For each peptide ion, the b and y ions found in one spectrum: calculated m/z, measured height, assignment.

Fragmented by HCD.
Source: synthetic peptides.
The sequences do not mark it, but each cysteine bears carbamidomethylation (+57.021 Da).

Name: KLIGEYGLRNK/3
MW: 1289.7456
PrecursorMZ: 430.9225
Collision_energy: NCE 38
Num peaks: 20
147.11 5 y1
242.19 7 b2
261.16 8 y2
265.67 2 y4^2
294.18 6 y5^2
355.27 3 b3
375.72 14 y6^2
412.29 5 b4
417.26 12 y3
440.24 2 y7^2
468.75 10 y8^2
525.29 5 y9^2
530.34 11 y4
541.33 9 b5
587.36 76 y5
750.43 55 y6
761.42 2 b7
879.47 15 y7
936.49 100 y8
1049.57 9 y9

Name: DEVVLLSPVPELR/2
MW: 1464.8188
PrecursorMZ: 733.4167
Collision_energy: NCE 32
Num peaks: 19
175.12 5 y1
245.08 59 b2
288.20 9 y2
344.15 82 b3
355.71 1 y6^2
399.23 1 y7^2
443.21 48 b4
514.30 17 y4
556.30 22 b5
613.37 2 y5
669.38 5 b6
710.42 75 y6
756.41 2 b7
797.45 100 y7
910.54 63 y8
952.53 1 b9
1023.62 49 y9
1122.69 17 y10
1221.76 1 y11

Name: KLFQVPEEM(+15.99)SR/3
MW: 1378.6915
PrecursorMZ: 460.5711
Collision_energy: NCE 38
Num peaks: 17
175.12 47 y1
205.10 1 y3^2
242.19 36 b2
259.16 8 b4^2
262.15 43 y2
382.67 100 y6^2
389.25 43 b3
409.19 36 y3
432.20 2 y7^2
486.26 1 b8^2
517.31 49 b4
538.23 84 y4
616.38 34 b5
667.27 89 y5
764.32 100 y6
842.48 1 b7
863.39 1 y7

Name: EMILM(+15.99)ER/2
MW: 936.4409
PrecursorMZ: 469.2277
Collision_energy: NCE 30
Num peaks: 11
175.12 17 y1
261.09 21 b2
282.64 13 y4^2
304.16 22 y2
339.19 9 y5^2
374.17 2 b3
404.71 1 y6^2
451.20 62 y3
564.28 100 y4
677.37 50 y5
808.41 4 y6

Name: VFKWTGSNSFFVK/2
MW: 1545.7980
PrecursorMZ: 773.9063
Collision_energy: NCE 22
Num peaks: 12
147.11 11 y1
247.14 12 b2
375.24 14 b3
561.32 36 b4
650.84 100 y11^2
662.37 20 b5
724.37 20 y12^2
885.45 42 y8
986.49 52 y9
1172.57 83 y10
1300.67 17 y11
1301.63 13 b11

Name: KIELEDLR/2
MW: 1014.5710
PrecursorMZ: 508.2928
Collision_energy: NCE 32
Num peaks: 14
175.12 10 y1
242.19 8 b2
288.20 39 y2
371.23 5 b3
403.23 6 y3
444.25 1 y7^2
484.31 2 b4
532.27 12 y4
613.36 1 b5
645.36 29 y5
728.38 9 b6
774.40 100 y6
841.47 1 b7
887.48 57 y7

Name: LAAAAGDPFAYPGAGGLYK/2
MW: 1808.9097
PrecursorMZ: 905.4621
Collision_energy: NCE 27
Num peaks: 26
147.11 6 y1
185.13 21 b2
256.17 40 b3
310.18 5 y2
327.20 37 b4
398.24 21 b5
455.26 7 b6
537.30 10 y5
570.29 35 b7
572.30 2 y11^2
608.34 2 y6
620.82 15 y12^2
665.36 5 y7
742.36 3 y15^2
762.41 100 y8
777.88 2 y16^2
814.41 7 b9
885.45 9 b10
925.48 31 y9
996.51 16 y10
1048.51 7 b11
1143.58 5 y11
1240.64 85 y12
1355.66 11 y13
1412.68 26 y14
1483.72 13 y15